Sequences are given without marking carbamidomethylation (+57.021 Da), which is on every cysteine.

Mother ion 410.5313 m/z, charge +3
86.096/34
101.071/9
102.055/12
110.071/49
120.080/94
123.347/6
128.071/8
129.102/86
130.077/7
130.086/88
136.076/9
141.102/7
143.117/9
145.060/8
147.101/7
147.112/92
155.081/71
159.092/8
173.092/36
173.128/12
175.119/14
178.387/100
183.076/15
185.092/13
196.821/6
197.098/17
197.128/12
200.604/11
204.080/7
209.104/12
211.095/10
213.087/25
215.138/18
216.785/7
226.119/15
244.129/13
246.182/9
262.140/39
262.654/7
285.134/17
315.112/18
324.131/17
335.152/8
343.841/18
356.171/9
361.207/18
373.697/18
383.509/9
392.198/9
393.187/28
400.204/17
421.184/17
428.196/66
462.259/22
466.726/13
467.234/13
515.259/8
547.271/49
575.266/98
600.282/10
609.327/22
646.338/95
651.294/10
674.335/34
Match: EAPDAHFTVDK
Certainty: 99%
PTMs: none; Mass error: -0.3 ppm; Intensity explained: 43%; Cleavages seen: 8 of 10; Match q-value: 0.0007; From protein: C-type lectin domain family 4 member K (CD207, Q9UJ71); Residues: 6-16; Observed mass: 1228.572 Da; Order not fixed by the main ion series: E1-A2, D4-A5
Assignments: 102.055 a1 | 110.071 H immonium | 120.080 F immonium | 129.102 y1-H2O | 130.086 y1-NH3 | 147.112 y1 | 173.092 a2 | 183.076 b2-H2O | 244.129 y2-H2O | 262.140 y2 | 324.131 int(DAH) | 343.841 y9+++ | 356.171 int(AHF) | 361.207 y3 | 373.697 y6++ | 400.204 y7-H2O++ | 421.184 int(PDAH) | 462.259 y4 | 466.726 y8++ | 515.259 y9++ | 609.327 y5

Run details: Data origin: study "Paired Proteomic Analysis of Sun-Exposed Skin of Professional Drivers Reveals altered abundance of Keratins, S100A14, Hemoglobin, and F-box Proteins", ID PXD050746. Species: Homo sapiens. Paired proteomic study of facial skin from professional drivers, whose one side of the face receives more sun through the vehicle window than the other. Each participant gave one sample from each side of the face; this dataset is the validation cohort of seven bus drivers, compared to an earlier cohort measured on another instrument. Experimental condition: material: facial skin (microdermabrasion sample). Proteolysis was carried out with trypsin. Precursors were fragmented using HCD; instrument: Orbitrap Fusion Lumos.